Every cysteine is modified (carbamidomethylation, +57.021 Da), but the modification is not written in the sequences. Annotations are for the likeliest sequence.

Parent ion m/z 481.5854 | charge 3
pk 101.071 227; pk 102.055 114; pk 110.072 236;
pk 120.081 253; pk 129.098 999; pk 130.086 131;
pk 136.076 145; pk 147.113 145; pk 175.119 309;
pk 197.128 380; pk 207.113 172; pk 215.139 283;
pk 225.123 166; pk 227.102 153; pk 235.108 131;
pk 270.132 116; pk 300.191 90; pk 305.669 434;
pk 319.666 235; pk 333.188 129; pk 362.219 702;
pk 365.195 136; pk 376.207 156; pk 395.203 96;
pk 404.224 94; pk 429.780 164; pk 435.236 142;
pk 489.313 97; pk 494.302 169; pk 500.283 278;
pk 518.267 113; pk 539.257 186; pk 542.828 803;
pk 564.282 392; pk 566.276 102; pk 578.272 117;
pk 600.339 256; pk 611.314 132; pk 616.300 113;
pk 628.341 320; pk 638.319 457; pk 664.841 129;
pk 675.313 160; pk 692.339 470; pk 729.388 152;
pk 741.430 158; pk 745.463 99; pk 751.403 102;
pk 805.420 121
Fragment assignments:
101.071: imm. Q
102.055: imm. E
110.072: imm. H
175.119: y1
227.102: b2-NH3
270.132: b5^2+
319.666: b6^2+
376.207: b7^2+
395.203: int. THGV
435.236: y3
500.283: y4-CH4SO
539.257: b5
564.282: y4
578.272: b10^2+
628.341: y5-CH4SO
638.319: b6
675.313: y5-NH3
692.339: y5
751.403: b7
805.420: y6
Leading candidate: DKTHGVIQEM[Oxidation]IR
Assignment confidence: 99%
Also possible: none in contention
Molecular formula: C60H103N19O20S; Error: -0.3 ppm; Explained intensity: 39%; Taxon: Xenopus laevis

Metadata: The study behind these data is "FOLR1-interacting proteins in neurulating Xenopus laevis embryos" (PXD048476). organism=Xenopus laevis. Digestion of the proteins employed trypsin. MS instrument: Q Exactive.